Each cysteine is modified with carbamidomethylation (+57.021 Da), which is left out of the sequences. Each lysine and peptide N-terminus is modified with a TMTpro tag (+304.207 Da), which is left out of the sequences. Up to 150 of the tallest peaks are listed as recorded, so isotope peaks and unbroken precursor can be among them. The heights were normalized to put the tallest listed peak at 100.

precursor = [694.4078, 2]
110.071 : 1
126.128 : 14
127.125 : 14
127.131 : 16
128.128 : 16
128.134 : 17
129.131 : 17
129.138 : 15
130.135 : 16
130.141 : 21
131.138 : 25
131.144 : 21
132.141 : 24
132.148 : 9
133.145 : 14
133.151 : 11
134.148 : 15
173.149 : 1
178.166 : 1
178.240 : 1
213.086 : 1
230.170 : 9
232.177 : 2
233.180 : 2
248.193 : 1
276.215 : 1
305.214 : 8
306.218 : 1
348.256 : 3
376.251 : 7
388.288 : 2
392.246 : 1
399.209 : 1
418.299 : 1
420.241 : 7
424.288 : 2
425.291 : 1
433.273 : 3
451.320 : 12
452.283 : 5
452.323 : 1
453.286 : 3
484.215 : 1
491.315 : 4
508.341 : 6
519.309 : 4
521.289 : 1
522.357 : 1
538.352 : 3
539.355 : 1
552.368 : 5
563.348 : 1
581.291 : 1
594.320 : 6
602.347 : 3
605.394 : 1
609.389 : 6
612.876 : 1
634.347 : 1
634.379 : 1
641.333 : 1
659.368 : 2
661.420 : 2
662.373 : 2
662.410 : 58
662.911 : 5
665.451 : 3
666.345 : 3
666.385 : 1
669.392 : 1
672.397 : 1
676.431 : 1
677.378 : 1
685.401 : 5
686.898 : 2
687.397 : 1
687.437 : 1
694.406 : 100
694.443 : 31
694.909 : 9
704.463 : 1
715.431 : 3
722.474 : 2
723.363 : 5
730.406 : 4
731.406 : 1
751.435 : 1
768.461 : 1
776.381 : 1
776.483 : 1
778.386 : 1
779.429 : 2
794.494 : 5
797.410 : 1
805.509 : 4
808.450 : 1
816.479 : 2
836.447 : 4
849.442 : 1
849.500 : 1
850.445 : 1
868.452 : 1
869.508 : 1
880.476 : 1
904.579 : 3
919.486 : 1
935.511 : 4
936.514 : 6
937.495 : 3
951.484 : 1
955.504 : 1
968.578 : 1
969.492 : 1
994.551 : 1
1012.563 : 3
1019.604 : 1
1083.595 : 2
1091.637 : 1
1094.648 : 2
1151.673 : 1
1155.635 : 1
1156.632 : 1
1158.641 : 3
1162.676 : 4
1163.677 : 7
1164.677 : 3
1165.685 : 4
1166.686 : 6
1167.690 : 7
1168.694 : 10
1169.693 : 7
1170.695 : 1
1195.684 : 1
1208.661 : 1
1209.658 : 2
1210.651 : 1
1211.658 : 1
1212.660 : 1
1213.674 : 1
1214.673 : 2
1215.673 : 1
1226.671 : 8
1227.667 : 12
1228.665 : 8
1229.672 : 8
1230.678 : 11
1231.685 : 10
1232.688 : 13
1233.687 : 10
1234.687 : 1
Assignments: reporter = 126.13; reporter = 127.13; reporter = 127.13; reporter = 128.13; reporter = 128.13; reporter = 129.13; reporter = 129.14; reporter = 130.14; reporter = 130.14; reporter = 131.14; reporter = 131.14; reporter = 132.14; reporter = 132.15; reporter = 133.15; reporter = 133.15; reporter = 134.15; whole tag = 305.21; whole tag M+1 = 306.22; a1 = 392.25; b1 = 420.24; y1 = 451.32; y1 M+1 = 452.32; a2 = 491.32; y2 = 508.34; b2 = 519.31; b3-CH4SO = 602.35; y3 = 609.39; parent-CH4SO 2+ = 662.41; parent-CH4SO 2+ M+1 = 662.91; b3 = 666.35; parent-H2O 2+ = 685.40; parent 2+ = 694.41; parent 2+ M+1 = 694.91; y4-H2O = 704.46; b4-CH4SO = 715.43; y4 = 722.47; a4 = 751.44; b4 = 779.43; y5-CH4SO = 805.51; b5-CH4SO = 816.48; y5 = 869.51; b5 = 880.48; y6-CH4SO = 904.58; b6-H2O = 919.49; b6 = 937.50; y6 = 968.58
Candidates:
  DVM[Oxidation]ITGK, 0.99
Mods: oxidation on M3 | Formula: C48[13C]14H108N10[15N]4O18S | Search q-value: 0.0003 | Organism: Homo sapiens | Stretches of unproven order: none

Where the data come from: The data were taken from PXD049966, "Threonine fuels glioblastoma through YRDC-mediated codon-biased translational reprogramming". Sample organism: Homo sapiens. Cell pellets lysed in NP-40 buffer with protease and phosphatase inhibitors; 50 µg protein trypsin-digested, TMTpro labelled, fractionated, and analysed on an Orbitrap Fusion Lumos with MS2 acquisition. Conditions of this sample: strain: GSC456; material: glioblastoma stem cells; health: glioblastoma; fraction: 04. Proteolysis: trypsin. Precursors were fragmented using HCD; instrument: Orbitrap Fusion Lumos.